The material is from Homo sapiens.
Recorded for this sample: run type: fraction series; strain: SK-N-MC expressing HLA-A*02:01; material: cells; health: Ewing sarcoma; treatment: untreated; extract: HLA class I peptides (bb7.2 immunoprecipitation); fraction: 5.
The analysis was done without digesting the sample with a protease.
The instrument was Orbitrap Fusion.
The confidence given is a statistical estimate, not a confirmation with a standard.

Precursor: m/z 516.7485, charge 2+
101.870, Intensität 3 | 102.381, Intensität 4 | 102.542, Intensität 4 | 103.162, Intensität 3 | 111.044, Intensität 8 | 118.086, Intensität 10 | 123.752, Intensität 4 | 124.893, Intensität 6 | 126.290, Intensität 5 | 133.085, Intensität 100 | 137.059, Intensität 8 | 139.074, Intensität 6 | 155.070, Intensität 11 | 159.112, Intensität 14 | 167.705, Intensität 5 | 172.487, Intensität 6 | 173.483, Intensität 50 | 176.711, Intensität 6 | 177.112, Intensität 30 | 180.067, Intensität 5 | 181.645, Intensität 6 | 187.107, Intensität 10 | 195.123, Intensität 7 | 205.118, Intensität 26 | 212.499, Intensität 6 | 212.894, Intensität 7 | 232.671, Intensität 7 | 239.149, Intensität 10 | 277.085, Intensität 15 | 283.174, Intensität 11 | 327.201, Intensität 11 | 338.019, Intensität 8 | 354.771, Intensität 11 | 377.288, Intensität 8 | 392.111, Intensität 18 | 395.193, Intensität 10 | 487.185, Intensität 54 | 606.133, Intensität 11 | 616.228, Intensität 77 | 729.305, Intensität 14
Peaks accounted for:
| m/z | ion |
|---|---|
| 118.086 | y1 +V |
| 205.118 | y2 +S |
| 487.185 | b4 |
| 616.228 | b5 +E |
| 729.305 | b6 +L |
| 187.107 | y2-H2O |
| 392.111 | internal-DM[+15.9949]E |
Ranked matches: {"[-17.0265]-QLDM[+15.9949]ELVSV": "99%"}
Modifications: cyclisation to pyroglutamate on the N-terminus and oxidation on M4; Chemical formula: C44H73N9O17S; Monoisotopic mass: 1031.4845 Da; Precursor mass error: -2.0 ppm; Explained intensity: 34%; Bonds covered: 5 of 8; Observed mass: 1031.482 Da; Stretches of unproven order: Q1-M4